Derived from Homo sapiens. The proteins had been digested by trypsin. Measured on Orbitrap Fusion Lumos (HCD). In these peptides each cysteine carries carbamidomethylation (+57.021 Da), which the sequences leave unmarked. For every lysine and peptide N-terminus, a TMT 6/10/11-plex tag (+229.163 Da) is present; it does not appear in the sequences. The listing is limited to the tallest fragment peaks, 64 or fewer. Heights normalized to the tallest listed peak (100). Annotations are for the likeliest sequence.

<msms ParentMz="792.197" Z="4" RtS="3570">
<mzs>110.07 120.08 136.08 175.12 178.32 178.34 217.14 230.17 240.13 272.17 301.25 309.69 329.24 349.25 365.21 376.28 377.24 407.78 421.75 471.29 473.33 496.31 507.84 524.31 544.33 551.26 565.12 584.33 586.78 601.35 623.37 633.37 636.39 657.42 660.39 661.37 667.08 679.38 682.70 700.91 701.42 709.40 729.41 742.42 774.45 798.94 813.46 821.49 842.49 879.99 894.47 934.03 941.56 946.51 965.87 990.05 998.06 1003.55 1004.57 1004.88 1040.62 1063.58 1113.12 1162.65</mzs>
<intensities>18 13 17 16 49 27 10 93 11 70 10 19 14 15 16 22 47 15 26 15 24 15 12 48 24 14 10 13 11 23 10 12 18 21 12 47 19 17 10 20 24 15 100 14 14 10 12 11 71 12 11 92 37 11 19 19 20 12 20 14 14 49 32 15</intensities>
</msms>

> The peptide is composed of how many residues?
It contains 21 residues.

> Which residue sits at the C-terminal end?
Arginine (R).

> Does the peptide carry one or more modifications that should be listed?
No modification to report.

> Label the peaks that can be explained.
120.08 -> immonium F; 136.08 -> immonium Y; 175.12 -> y1; 230.17 -> whole tag; 272.17 -> y2; 301.25 -> a1; 329.24 -> b1; 544.33 -> b3; 584.33 -> b4-NH3; 601.35 -> b4; 701.42 -> a5; 729.41 -> b5; 742.42 -> y14³⁺; 842.49 -> b6; 934.03 -> y11²⁺; 941.56 -> b7; 946.51 -> y20³⁺; 998.06 -> y12²⁺; 1040.62 -> b8; 1063.58 -> y13²⁺; 1113.12 -> y14²⁺; 1162.65 -> y15²⁺

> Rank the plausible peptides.
#1 VSQGQLVVMQPEKFQSKYEPR (0.99)

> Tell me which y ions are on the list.
y1, y2, y11, y12, y13, y14, y15 and y20.

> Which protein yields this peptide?
Protein disulfide-isomerase A4 (PDIA4, P13667), residues 350 to 370.